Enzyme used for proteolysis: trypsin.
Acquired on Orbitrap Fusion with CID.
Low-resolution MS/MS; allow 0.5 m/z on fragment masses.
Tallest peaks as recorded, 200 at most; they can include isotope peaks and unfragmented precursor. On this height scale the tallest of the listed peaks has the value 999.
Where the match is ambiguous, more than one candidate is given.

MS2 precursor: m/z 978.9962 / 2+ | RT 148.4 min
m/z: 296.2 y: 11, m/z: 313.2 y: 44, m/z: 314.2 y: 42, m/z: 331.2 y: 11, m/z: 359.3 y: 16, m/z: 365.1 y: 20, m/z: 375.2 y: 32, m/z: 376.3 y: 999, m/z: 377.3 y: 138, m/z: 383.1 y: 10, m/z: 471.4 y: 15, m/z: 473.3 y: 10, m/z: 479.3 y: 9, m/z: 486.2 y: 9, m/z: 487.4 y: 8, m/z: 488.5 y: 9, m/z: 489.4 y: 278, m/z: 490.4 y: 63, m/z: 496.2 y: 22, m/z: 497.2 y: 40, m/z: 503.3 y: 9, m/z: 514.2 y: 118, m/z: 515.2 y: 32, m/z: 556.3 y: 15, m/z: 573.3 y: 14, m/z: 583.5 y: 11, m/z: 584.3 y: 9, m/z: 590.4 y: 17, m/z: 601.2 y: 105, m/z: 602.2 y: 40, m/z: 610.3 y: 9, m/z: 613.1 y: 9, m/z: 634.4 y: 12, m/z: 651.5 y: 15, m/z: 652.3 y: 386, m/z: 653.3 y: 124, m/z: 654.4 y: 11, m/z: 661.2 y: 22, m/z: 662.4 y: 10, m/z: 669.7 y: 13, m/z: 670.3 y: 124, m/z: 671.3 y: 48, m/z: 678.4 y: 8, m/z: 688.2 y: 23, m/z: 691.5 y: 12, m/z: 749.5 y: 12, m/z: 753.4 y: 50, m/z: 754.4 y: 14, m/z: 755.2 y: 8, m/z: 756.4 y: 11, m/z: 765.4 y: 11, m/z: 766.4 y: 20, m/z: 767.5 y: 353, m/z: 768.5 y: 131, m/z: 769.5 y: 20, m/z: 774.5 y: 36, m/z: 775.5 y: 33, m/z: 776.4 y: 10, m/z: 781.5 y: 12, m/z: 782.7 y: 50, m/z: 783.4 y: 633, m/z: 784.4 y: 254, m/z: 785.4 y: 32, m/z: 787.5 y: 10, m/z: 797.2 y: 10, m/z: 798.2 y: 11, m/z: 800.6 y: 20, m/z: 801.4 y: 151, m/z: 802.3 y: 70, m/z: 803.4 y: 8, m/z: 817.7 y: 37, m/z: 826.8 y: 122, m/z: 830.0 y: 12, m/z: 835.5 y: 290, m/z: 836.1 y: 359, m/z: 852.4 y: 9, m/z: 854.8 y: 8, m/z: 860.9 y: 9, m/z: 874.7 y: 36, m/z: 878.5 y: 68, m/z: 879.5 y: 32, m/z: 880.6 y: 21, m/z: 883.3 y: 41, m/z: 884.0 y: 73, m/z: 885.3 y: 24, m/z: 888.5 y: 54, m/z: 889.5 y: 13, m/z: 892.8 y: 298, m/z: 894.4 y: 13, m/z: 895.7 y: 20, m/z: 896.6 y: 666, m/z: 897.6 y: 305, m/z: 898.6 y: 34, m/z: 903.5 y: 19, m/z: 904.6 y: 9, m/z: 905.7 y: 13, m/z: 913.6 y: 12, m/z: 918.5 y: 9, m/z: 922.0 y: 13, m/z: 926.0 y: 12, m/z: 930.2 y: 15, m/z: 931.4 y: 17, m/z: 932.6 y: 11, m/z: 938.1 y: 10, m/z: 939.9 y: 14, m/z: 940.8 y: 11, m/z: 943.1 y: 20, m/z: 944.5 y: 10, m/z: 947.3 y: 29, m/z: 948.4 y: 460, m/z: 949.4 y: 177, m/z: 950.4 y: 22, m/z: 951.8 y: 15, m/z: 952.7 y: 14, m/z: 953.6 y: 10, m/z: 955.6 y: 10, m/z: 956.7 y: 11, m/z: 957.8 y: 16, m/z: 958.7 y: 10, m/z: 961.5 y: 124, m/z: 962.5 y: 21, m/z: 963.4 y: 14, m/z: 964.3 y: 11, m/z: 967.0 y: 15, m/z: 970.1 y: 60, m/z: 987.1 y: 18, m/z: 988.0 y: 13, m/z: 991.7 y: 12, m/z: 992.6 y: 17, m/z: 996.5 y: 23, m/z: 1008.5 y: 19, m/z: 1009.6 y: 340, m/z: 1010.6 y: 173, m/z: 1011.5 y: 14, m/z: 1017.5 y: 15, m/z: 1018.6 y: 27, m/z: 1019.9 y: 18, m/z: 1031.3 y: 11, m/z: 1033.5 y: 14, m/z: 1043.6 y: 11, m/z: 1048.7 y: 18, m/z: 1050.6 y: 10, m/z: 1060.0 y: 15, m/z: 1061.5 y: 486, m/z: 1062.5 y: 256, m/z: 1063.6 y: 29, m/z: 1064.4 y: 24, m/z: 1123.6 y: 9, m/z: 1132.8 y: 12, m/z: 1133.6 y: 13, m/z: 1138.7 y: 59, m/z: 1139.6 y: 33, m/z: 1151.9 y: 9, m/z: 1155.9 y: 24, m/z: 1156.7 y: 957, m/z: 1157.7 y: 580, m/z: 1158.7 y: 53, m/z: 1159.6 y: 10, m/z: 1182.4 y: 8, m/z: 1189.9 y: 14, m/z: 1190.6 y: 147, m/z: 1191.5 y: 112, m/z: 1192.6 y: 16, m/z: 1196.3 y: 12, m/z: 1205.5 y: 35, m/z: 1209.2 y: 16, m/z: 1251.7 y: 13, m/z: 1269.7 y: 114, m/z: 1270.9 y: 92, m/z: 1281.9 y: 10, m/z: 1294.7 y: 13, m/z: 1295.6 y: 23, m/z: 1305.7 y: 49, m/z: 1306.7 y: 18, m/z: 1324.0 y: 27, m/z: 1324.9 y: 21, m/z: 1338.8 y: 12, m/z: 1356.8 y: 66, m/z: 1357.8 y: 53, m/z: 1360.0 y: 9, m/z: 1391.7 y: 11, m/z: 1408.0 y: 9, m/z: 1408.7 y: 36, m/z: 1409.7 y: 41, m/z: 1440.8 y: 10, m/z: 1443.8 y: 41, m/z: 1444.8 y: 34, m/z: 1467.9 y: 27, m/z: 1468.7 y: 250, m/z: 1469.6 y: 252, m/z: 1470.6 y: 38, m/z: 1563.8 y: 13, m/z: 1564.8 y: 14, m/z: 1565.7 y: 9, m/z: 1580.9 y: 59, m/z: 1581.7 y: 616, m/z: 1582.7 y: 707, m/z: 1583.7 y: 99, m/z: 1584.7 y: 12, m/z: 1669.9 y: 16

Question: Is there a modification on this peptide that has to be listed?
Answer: Yes, the peptide is modified: acetylation on the N-terminus and a TMT 6/10/11-plex tag on K14.

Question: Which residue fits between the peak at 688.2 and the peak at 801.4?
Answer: Difference 113.2, in line with leucine or isoleucine (L/I) (residue mass 113.1).

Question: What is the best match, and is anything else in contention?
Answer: (ac)-MNPESSIFIEDYLK(tmt) (99%)

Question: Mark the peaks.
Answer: y1 376.3, y1 iso1 377.3, y2 489.4, y2 iso1 490.4, b4-H2O 496.2, b4-NH3 497.2, b4 514.2, b4 iso1 515.2, b5 601.2, b5 iso1 602.2, y3 652.3, y3 iso1 653.3, b6-H2O 670.3, b6 688.2, y4 767.5, y4 iso1 768.5, b7-H2O 783.4, b7-H2O iso1 784.4, b7 801.4, b7 iso1 802.3, y12 2+ 835.5, y5-H2O 878.5, y13 2+ 892.8, y5 896.6, y5 iso1 897.6, b8 948.4, b8 iso1 949.4, prec-H2O 2+ 970.1, y6 1009.6, y6 iso1 1010.6, b9 1061.5, b9 iso1 1062.5, y7-H2O 1138.7, y7 1156.7, y7 iso1 1157.7, b10 1190.6, b10 iso1 1191.5, y8 1269.7, y8 iso1 1270.9, b11 1305.7, b11 iso1 1306.7, y9 1356.8, y9 iso1 1357.8, y10 1443.8, y10 iso1 1444.8, b12 1468.7, b12 iso1 1469.6, b13 1581.7, b13 iso1 1582.7

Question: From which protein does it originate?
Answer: Apolipoprotein L2 (APOL2, Q9BQE5), residues 1 to 14.

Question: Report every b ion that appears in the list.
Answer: b4, b5, b6, b7, b8, b9, b10, b11, b12 and b13.

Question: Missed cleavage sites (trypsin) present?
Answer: None were missed.